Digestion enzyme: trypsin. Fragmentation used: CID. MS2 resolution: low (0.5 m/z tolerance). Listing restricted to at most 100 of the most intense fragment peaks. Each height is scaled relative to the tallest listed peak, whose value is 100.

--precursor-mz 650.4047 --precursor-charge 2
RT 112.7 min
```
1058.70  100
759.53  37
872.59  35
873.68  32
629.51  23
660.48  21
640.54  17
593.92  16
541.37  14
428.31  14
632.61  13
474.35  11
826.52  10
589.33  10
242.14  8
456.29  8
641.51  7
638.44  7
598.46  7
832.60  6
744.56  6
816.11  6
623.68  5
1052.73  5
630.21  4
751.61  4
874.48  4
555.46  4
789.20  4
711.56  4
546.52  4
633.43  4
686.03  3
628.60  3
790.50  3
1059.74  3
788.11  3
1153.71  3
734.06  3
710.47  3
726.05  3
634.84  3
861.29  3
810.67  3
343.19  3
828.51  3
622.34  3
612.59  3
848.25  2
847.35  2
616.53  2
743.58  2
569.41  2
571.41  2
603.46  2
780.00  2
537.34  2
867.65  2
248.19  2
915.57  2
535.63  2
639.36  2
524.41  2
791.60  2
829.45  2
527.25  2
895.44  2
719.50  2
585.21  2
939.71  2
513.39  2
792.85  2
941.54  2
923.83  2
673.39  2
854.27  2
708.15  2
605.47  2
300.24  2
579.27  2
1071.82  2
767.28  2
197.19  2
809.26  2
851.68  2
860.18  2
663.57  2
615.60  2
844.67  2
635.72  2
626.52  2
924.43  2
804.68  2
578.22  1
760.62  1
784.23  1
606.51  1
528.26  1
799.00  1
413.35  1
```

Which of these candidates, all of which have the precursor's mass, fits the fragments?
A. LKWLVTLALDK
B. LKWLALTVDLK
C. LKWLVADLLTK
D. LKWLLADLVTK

LKWLVADLLTK, labeled C. Matched b and y ions stand at 11 for A, 12 for B, 19 for C and 11 for D.

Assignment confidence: 99%
Peaks accounted for: 242.14: b2, 248.19: y2, 343.19: y3-H2O, 428.31: b3, 456.29: y4-H2O, 474.35: y4, 524.41: b4-NH3, 541.37: b4, 571.41: y5-H2O, 589.33: y5, 593.92: y10^2, 640.54: b5, 660.48: y6, 711.56: b6, 759.53: y7, 760.62: y7+i, 826.52: b7, 872.59: y8, 1052.73: b9, 1058.70: y9, 1059.74: y9+i, 1153.71: b10